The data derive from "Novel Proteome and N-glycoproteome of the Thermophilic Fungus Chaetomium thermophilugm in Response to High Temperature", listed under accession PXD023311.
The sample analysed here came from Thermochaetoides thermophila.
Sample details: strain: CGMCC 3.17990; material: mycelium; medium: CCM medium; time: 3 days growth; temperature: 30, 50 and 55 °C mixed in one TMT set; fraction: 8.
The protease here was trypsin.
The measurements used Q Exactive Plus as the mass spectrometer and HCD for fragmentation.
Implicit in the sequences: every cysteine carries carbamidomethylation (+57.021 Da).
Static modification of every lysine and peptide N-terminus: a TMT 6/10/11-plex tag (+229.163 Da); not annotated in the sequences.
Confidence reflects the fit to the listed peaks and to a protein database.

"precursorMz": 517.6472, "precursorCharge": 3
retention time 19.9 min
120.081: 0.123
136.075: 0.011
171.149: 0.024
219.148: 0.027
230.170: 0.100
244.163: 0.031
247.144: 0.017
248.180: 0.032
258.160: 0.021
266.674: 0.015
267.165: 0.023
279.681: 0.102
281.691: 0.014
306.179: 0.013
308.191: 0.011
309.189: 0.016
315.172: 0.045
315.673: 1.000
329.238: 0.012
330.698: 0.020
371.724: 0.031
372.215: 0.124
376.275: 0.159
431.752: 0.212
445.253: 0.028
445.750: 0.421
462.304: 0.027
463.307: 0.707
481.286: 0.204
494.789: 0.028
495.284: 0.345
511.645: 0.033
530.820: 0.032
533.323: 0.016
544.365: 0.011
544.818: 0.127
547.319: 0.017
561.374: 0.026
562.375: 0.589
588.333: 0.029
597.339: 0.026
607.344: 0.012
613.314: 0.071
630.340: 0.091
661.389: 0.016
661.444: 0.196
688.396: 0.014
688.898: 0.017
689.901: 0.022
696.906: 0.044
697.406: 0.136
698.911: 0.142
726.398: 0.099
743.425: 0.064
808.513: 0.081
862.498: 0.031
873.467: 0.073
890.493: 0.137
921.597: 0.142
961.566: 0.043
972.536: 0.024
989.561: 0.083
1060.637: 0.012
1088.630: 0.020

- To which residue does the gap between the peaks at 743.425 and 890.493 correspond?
  The gap comes to 147.068. The residue that fits is phenylalanine (F), residue mass 147.068.

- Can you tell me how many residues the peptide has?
  Residue count: 9.

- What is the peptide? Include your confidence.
  1) REDIFVVSK - 99%

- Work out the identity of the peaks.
  120.081 = imm(F), 219.148 = int. FV-CO, 230.170 = tag ion, 247.144 = int. FV, 258.160 = b2^2+, 281.691 = y3^2+, 315.673 = b3^2+, 372.215 = b4^2+, 376.275 = y1, 445.750 = b5^2+, 463.307 = y2, 495.284 = b6^2+, 511.645 = precursor-H2O^3+, 544.365 = y3-H2O, 544.818 = b7^2+, 562.375 = y3, 588.333 = b8^2+, 613.314 = b3-NH3, 630.340 = b3, 661.444 = y4, 726.398 = b4-NH3, 743.425 = b4, 808.513 = y5, 862.498 = a5, 873.467 = b5-NH3, 890.493 = b5, 921.597 = y6, 961.566 = a6, 972.536 = b6-NH3, 989.561 = b6, 1060.637 = a7, 1088.630 = b7

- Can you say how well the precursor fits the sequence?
  m/z (calc) = 517.6484; error = -2.3 ppm.